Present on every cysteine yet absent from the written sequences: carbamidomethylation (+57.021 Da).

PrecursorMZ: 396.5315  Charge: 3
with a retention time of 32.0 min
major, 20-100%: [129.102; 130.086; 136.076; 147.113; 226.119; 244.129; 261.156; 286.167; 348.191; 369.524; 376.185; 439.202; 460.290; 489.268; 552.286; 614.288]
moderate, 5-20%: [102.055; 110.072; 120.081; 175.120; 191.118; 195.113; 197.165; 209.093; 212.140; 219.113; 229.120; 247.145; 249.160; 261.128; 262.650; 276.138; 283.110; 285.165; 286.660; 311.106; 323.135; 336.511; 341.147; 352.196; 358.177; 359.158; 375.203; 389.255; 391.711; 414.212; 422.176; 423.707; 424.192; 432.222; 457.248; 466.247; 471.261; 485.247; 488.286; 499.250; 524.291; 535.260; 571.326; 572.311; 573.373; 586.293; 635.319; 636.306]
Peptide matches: {"KM[Oxidation]YLM[Oxidation]LDNK": 0.99}
Modified residues: oxidation on M2 and oxidation on M5; Molecular formula: C51H86N12O16S2; Precursor error: +0.0 ppm; Share of listed intensity explained: 58%
Fragment ions: 129.102 is y1-18, 261.156 is y2, 552.286 is b4, 489.268 is y4, 439.202 is b3, 376.185 is y3, 147.113 is y1, 136.076 is imm(Y), 244.129 is y2-17, 130.086 is y1-17, 488.286 is b4-64, 471.261 is y4-18, 424.192 is int. M[Oxidation]YL, 311.106 is int. M[Oxidation]Y, 358.177 is y3-18, 636.306 is y5, 212.140 is b2-64, 375.203 is y6^2+, 535.260 is b4-17, 524.291 is a4, 276.138 is b2, 359.158 is y3-17, 283.110 is int. M[Oxidation]Y-28, 422.176 is b3-17, 229.120 is int. LD, 261.128 is int. LM[Oxidation]

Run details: Peptides were produced with trypsin as the protease. Precursors were fragmented using HCD; instrument: Q Exactive.